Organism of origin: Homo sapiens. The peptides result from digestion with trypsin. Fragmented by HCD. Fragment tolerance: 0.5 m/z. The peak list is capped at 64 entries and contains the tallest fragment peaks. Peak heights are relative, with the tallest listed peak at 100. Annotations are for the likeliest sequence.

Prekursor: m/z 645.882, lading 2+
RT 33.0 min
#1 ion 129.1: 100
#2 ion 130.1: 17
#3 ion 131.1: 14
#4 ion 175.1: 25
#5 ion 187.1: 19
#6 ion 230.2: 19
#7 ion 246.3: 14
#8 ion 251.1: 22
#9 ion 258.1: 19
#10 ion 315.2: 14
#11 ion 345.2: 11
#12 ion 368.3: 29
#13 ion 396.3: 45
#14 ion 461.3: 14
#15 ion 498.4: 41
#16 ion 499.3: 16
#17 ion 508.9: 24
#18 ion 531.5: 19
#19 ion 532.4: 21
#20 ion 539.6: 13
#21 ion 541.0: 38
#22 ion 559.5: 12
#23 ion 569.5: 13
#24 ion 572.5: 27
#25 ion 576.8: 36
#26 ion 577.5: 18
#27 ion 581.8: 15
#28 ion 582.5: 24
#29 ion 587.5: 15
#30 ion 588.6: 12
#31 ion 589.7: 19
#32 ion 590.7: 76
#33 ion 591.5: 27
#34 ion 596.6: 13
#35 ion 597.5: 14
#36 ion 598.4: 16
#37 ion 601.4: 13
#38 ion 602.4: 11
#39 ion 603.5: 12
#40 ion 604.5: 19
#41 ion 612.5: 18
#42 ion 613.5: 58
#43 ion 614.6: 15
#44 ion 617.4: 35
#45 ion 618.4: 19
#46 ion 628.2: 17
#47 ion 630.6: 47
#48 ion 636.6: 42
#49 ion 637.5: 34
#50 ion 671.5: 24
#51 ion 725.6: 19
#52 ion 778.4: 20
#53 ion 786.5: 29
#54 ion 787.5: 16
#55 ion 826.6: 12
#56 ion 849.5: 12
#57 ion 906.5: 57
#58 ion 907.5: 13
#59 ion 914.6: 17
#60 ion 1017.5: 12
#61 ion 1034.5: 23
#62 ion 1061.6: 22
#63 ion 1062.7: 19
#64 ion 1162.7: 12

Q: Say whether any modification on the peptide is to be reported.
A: Nope.

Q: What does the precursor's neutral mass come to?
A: 1289.749 Da [(m/z − 1.00728) × 2].

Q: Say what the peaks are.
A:
  175.1 y1 +R
  572.5 y5
  671.5 y6 +V
  786.5 y7 +D
  914.6 y8 +K
  1061.6 y9 +F
  531.5 y9²⁺
  1162.7 y10 +T
  230.2 b2 +KT
  498.4 y4-NH3
  636.6 precursor-H2O²⁺
  499.3 y4-NH3 M+1
  787.5 y7 M+1

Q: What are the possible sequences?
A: KTFKDVGNLLR
How sure: 99%

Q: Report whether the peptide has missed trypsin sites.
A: Cleavage was missed after K1 and K4, for a total of 2.